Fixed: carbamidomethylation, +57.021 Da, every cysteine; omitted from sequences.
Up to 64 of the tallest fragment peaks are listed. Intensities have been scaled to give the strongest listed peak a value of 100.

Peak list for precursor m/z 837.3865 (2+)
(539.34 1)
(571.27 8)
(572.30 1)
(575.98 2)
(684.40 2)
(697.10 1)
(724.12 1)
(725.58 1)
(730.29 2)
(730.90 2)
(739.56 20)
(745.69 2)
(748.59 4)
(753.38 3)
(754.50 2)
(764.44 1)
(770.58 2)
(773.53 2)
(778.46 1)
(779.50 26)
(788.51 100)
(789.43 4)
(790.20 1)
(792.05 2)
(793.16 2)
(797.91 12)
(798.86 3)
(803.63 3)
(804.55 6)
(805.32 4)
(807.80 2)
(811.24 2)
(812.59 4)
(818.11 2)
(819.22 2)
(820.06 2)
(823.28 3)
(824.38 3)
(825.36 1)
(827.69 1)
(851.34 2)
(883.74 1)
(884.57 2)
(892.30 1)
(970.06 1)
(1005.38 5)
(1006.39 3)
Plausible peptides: {"LLRSS[Phospho]ADS[Phospho]LPGELR": "45%", "LLRS[Phospho]SADS[Phospho]LPGELR": "40%"}
The fragments leave the site open.
Source protein: Nuclear receptor coactivator 5 (Ncoa5, B7ZC24); Protein positions: 374-387; Measured neutral mass: 1672.758 Da
Fragment ions under the best match:
* 571.27 = y5
* 684.40 = y6
* 823.28 = b7
* 753.38 = y7-H3PO4
* 539.34 = b5-H3PO4
* 1005.38 = b9-H3PO4
* 788.51 = precursor-H3PO4++
* 572.30 = y5 isotope
* 1006.39 = b9-H3PO4 isotope

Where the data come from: The material is from Mus musculus. Conditions of this sample: material: hippocampus; time: 9 months of age; extract: TiO2-enriched phosphopeptides. The protease used was trypsin. Precursors were fragmented using CID; instrument: LTQ Orbitrap Elite. MS2 resolution: low (0.5 m/z tolerance).